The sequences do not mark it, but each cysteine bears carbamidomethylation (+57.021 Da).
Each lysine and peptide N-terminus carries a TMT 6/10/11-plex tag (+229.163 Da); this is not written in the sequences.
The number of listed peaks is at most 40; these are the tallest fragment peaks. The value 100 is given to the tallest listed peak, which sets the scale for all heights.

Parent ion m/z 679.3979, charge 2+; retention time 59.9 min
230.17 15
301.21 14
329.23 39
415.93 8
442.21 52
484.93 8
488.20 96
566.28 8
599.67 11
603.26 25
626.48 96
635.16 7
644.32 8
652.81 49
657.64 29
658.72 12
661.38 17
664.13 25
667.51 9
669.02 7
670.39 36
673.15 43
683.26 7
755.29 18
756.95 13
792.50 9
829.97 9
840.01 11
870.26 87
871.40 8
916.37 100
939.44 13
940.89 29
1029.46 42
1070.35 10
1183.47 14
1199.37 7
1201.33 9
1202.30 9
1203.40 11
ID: VIPSEDSLIR
How sure: near certain
Also possible: none
PTMs: only the fixed ones; Elemental formula: C57[13C]4H105N14[15N]O19; Theoretical neutral mass: 1356.7816 Da; Error: -0.2 ppm; Intensity explained: 64%; Cleavages seen: 7 of 9; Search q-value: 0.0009; Source protein: Phosphatidate phosphatase LPIN2 (Lpin2, Q99PI5); Location: 300-309; Precursor neutral mass: 1356.781 Da
Peak assignments: 301.21 is a1; 329.23 is b1; 442.21 is b2; 488.20 is y4; 603.26 is y5; 626.48 is b4; 670.39 is parent-H2O++; 755.29 is b5; 870.26 is b6; 871.40 is b6 iso1; 916.37 is y8; 939.44 is b7-H2O; 1029.46 is y9; 1070.35 is b8; 1183.47 is b9

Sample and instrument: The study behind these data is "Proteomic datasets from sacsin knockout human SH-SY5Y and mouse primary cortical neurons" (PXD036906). Sampled organism(s): Mus musculus. Digested with trypsin. The spectra were recorded with CID fragmentation. Low-resolution MS/MS; allow 0.5 m/z on fragment masses.